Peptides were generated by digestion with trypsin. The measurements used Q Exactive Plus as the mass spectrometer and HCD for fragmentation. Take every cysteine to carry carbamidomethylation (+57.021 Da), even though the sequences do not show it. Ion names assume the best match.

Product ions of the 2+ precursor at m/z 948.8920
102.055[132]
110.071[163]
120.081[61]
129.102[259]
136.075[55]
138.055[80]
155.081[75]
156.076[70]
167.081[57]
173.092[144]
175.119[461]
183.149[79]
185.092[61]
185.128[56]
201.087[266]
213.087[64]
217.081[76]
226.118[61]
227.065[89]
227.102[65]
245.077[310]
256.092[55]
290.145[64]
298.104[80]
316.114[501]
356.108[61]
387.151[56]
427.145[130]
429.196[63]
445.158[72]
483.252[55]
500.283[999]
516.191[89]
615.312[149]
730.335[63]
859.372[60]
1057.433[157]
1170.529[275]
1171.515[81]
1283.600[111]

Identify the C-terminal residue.
Arginine, i.e. R.

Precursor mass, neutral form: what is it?
1895.769 Da, found by subtracting 1.00728 from the m/z and multiplying the difference by 2.

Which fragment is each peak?
175.119	y1 +R
290.145	y2 +D
500.283	y4 +PI
615.312	y5 +D
730.335	y6 +D
859.372	y7 +E
201.087	b2 +AE
316.114	b3 +D
445.158	b4 +E
516.191	b5 +A
483.252	y4-NH3
1057.433	y9-H3PO4
1170.529	y10-H3PO4
1283.600	y11-H3PO4
298.104	b3-H2O
427.145	b4-H2O
173.092	a2
185.092	int DP-CO
185.128	int AL
213.087	int DP
217.081	int ED-CO
227.065	int ED-H2O
245.077	int ED
429.196	int DEAL
102.055	imm E

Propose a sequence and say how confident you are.
AEDEALLS(ph)EEDDPIDR (99%)

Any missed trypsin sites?
Zero missed sites.